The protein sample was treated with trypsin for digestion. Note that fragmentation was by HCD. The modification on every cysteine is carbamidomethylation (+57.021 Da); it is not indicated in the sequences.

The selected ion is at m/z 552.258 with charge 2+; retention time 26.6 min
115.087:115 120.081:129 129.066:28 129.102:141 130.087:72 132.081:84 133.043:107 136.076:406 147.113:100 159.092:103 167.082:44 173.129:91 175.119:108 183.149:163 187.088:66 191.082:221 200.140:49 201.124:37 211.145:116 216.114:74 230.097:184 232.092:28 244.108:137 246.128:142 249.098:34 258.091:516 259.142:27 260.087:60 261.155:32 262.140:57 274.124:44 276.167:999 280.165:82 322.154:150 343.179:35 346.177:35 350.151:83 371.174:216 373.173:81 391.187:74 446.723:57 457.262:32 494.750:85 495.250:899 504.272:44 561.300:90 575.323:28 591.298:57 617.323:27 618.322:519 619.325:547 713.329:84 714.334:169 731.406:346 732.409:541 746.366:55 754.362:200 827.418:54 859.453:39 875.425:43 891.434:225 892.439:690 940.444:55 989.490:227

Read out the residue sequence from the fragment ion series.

From precursor m/z 552.258 and charge 2+, the neutral mass comes to 1102.501 Da.

y series, read from the C-terminus, beginning at water plus a proton (19.018):
y1 147.113: +128.095 = K
y2 262.140: +115.027 = D
y3 391.187: +129.047 = E
y4 504.272: +113.085 = L/I
y5 591.298: +87.026 = S
y6 754.362: +163.064 = Y
y7 940.444: +186.082 = W
Beyond the last y ion, up to the whole peptide (MH+): 163.06 = Y

In the b series, reading runs from the N-terminus and begins at a proton (1.007):
b2 350.151: +349.144 = a gap (could be W + Y, in either order)
b 713.329: +363.178 = residues left unassigned
Going from the last b ion to the whole peptide (MH+ minus water): 372.17 = a mass that would fit W + W

Spectrum assigned to YWYSIEDK (calc. 1102.497 Da). The steps do not tell L from I, so the letters chosen there are not shown by the ladders.

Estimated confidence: 0.99
Ion assignments:
147.11	y1
262.14	y2
391.19	y3
504.27	y4
591.30	y5
754.36	y6
940.44	y7
350.15	b2
713.33	b5
129.10	y1-H2O
130.09	y1-NH3
373.17	y3-H2O
322.15	a2
136.08	Y immonium
159.09	W immonium